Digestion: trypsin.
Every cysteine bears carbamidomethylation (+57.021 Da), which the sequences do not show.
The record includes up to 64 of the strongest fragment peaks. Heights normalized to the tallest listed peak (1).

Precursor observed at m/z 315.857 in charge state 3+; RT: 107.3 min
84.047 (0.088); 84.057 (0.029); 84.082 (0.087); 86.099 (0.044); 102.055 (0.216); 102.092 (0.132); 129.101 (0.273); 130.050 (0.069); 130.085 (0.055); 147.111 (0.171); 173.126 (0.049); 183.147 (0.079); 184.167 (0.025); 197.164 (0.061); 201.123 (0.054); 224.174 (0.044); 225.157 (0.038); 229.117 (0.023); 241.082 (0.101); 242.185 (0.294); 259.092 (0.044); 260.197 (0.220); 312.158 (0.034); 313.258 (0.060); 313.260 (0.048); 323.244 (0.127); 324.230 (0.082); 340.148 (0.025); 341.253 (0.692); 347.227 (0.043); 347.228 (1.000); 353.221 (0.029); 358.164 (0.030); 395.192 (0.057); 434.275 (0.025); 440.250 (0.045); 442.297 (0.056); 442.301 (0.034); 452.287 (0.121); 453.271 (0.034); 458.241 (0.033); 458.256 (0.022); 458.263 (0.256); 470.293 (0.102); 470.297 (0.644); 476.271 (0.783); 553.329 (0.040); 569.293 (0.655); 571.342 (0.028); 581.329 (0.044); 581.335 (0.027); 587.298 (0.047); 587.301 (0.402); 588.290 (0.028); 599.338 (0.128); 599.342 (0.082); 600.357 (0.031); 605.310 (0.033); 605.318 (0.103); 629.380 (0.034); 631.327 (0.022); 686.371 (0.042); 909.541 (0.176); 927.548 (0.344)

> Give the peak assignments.
147.111 is y1 +K | 260.197 is y2 +L | 347.228 is y3 +S | 476.271 is y4 +E | 605.318 is y5 +E | 242.185 is b2 +KL | 341.253 is b3 +V | 470.297 is b4 +E | 599.342 is b5 +E | 686.371 is b6 +S | 129.101 is y1-H2O | 130.085 is y1-NH3 | 458.263 is y4-H2O | 587.301 is y5-H2O | 588.290 is y5-NH3 | 224.174 is b2-H2O | 225.157 is b2-NH3 | 323.244 is b3-H2O | 324.230 is b3-NH3 | 452.287 is b4-H2O | 453.271 is b4-NH3 | 581.329 is b5-H2O | 313.260 is a3 | 442.301 is a4 | 571.342 is a5 | 173.126 is internal SL-CO | 201.123 is internal SL | 229.117 is internal VE | 241.082 is internal EE-H2O | 259.092 is internal EE | 340.148 is internal VEE-H2O | 358.164 is internal VEE | 84.047 is immonium E-H2O | 84.082 is immonium K-NH3 | 102.055 is immonium E

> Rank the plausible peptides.
KLVEESLK [98%]

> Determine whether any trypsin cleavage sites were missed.
Missed cleavages: 1; C-terminal to K1.

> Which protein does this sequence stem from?
ATP-dependent protease subunit HslV (hslV, O25253, Helicobacter pylori), residues 155 to 162.

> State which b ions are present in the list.
b2, b3, b4, b5 and b6.